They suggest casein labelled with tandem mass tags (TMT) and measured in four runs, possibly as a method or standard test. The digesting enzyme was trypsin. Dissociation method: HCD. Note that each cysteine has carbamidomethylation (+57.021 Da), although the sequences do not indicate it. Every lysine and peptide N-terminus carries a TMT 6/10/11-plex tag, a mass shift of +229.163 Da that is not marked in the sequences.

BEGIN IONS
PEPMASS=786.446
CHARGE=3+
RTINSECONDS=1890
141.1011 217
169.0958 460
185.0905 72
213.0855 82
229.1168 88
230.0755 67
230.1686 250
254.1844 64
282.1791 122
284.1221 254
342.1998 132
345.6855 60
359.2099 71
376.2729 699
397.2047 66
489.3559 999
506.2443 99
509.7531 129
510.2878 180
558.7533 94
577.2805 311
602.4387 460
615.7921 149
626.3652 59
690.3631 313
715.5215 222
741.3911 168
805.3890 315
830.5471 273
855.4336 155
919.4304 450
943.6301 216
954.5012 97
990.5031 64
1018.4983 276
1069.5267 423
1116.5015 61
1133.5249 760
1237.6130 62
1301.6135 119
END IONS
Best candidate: EM(+15.99)ALDNVDPAILDLIIK
Confidence in the match: very strong
Other contenders: none in contention
PTMs: oxidation on M2 | Molecular formula: C100[13C]8H183N21[15N]2O32S | Explained intensity: 95% | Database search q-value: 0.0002 | Neutral mass: 2356.316 Da
Annotated peaks: [(376.2729, "y1"), (489.3559, "y2"), (602.4387, "y3"), (715.5215, "y4"), (830.5471, "y5"), (943.6301, "y6"), (359.2099, "b1"), (506.2443, "b2"), (577.2805, "b3"), (690.3631, "b4"), (805.3890, "b5"), (919.4304, "b6"), (1018.4983, "b7"), (1133.5249, "b8"), (1301.6135, "b10"), (626.3652, "b4-CH4SO"), (741.3911, "b5-CH4SO"), (855.4336, "b6-CH4SO"), (954.5012, "b7-CH4SO"), (1069.5267, "b8-CH4SO"), (1116.5015, "b8-NH3"), (1237.6130, "b10-CH4SO"), (990.5031, "a7"), (141.1011, "int. PA-CO"), (169.0958, "int. PA"), (185.0905, "int. DP-CO"), (213.0855, "int. DP"), (229.1168, "int. LD"), (230.0755, "int. DN"), (282.1791, "int. PAI"), (284.1221, "int. DPA"), (342.1998, "int. ILD"), (397.2047, "int. DPAI"), (510.2878, "int. PAILD"), (230.1686, "whole tag")]